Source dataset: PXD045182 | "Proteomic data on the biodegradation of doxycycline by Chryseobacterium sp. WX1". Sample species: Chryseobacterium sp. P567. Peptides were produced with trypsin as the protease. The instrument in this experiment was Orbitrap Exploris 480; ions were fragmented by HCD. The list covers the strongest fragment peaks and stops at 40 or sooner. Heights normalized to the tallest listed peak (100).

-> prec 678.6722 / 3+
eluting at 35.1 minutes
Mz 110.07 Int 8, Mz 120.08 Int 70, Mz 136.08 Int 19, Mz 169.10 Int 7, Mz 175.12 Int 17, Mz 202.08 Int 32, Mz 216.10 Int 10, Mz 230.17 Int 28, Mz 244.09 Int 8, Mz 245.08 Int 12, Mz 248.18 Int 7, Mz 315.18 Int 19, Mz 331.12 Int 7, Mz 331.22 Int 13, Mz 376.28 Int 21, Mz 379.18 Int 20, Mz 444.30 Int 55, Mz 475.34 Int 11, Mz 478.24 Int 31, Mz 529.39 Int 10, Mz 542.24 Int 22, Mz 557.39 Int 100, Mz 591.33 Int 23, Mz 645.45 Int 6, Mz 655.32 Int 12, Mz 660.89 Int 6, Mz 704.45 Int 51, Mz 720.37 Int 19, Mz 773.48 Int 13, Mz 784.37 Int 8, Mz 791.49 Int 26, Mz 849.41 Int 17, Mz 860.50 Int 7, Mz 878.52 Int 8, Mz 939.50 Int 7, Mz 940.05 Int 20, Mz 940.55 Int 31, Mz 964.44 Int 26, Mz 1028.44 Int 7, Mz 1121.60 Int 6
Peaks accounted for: [(175.12, "y1 +R"), (379.18, "y3 +GM(+15.99)"), (542.24, "y4 +Y"), (655.32, "y5 +L"), (784.37, "y6 +E"), (1028.44, "y8 +DE"), (331.22, "b1 +(+229.16)-T"), (444.30, "b2 +L"), (557.39, "b3 +I"), (704.45, "b4 +F"), (791.49, "b5 +S"), (878.52, "b6 +S"), (1121.60, "b8 +QD"), (315.18, "y3-CH4SO"), (478.24, "y4-CH4SO"), (591.33, "y5-CH4SO"), (720.37, "y6-CH4SO"), (849.41, "y7-CH4SO"), (964.44, "y8-CH4SO"), (773.48, "b5-H2O"), (860.50, "b6-H2O"), (529.39, "a3"), (216.10, "int SQ"), (244.09, "int QD"), (245.08, "int DE"), (331.12, "int SQD"), (120.08, "imm F"), (136.08, "imm Y"), (230.17, "whole tag")]
Best candidate: (+229.16)-TLIFSSQDEELYGM(+15.99)R
How sure: 99%
Modified residues: a TMT 6/10/11-plex tag on the N-terminus and oxidation on M14 | Chemical formula: C86[13C]4H141N20[15N]O30S | Precursor error: -1.5 ppm | Explained intensity: 81% | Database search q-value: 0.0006 | From protein: LuxR family transcriptional regulator (AOB46_01775, A0A0N0IY32) | Position in protein: 83-97 | Residues the ladder does not order: G13-M14